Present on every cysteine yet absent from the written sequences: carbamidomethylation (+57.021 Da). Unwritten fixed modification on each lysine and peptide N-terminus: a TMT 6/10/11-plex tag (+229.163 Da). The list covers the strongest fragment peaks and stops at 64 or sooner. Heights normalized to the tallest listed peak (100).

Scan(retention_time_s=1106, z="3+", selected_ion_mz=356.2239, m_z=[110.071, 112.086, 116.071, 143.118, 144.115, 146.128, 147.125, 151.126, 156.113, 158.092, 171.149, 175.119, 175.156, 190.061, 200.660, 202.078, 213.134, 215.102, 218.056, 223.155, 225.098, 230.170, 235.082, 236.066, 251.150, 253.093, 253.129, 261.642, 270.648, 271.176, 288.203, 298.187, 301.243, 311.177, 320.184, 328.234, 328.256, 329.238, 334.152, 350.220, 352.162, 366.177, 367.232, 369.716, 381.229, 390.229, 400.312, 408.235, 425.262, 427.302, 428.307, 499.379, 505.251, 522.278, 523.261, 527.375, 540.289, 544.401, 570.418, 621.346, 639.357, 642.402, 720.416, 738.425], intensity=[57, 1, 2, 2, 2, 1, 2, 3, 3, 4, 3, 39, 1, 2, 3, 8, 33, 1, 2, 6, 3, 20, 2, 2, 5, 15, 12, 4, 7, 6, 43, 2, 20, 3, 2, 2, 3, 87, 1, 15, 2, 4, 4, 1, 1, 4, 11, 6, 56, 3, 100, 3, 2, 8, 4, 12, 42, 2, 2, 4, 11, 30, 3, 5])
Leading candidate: VVVDHIR - almost certain, 99%
Mods: only the fixed ones; Chemical formula: C45[13C]4H84N13[15N]O12; Calculated mass: 1065.6498 Da; Mass error: +0.1 ppm; Explained intensity: 90%; Backbone bonds with an ion: 6 of 6; Residues whose order the peaks leave open: none
Explained peaks:
mz,ion
110.07,immonium H
112.09,immonium R-17
158.09,y1-17
175.12,y1
213.13,y3^2
215.10,internal VD
223.16,internal HI-28
225.10,internal DH-28
230.17,whole tag
251.15,internal HI
253.09,internal DH
261.64,y4-18^2
270.65,y4^2
271.18,y2-17
288.20,y2
301.24,a1
311.18,y5-18^2
320.18,y5^2
329.24,b1
350.22,parent-18^3
352.16,internal VDH
366.18,internal DHI
369.72,y6^2
381.23,b5-18^2
400.31,a2
408.24,y3-17
425.26,y3
428.31,b2
499.38,a3
522.28,y4-18
523.26,y4-17
527.38,b3
540.29,y4
621.35,y5-18
639.36,y5
642.40,b4
720.42,y6-18
738.43,y6

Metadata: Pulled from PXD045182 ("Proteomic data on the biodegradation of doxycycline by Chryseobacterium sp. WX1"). The sample was obtained from Chryseobacterium sp. P567. Conditions of this sample: strain: WX1; material: cells; time: 24 h; medium: doxycycline degradation medium. For digestion, trypsin was used. Spectra from Orbitrap Exploris 480, fragmentation method HCD.